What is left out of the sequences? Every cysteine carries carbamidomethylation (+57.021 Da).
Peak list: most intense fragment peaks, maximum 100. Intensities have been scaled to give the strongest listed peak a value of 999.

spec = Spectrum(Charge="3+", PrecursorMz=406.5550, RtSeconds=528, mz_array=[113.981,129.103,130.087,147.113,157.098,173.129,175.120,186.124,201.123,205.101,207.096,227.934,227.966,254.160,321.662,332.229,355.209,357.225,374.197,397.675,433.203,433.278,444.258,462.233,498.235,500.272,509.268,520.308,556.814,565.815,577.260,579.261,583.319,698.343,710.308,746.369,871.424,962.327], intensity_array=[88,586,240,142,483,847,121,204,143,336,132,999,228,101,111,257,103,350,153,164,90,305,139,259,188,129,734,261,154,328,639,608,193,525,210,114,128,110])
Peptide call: SLRPEN[+0.9840]STGKK (secure)
Modifications: deamidation on N6
Chemical formula: C50H88N16O19
Precursor error: +1.6 ppm
Bonds covered: 8 of 10
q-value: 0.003
Neutral mass: 1216.643 Da
Residues whose order the peaks leave open: P4-E5, G9-K10
Fragment matches: y(1)-H2O (129.103) | y(1)-NH3 (130.087) | y(1) (147.113) | a(2) (173.129) | int GK (186.124) | b(2) (201.123) | int RP (254.160) | y(3) (332.229) | b(3) (357.225) | y(4) (433.278) | y(9)²⁺ (509.268) | y(5) (520.308) | y(10)²⁺ (565.815) | b(5) (583.319) | b(6) (698.343) | y(7)-H2O (746.369)

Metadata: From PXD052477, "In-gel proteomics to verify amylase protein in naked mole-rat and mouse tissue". Species in the dataset: Mus musculus and Heterocephalus glaber. Sample details: extract: in-gel tryptic digest. Peptides were produced with trypsin as the protease. Fragmentation was carried out by HCD, with Orbitrap Exploris 480 as the instrument.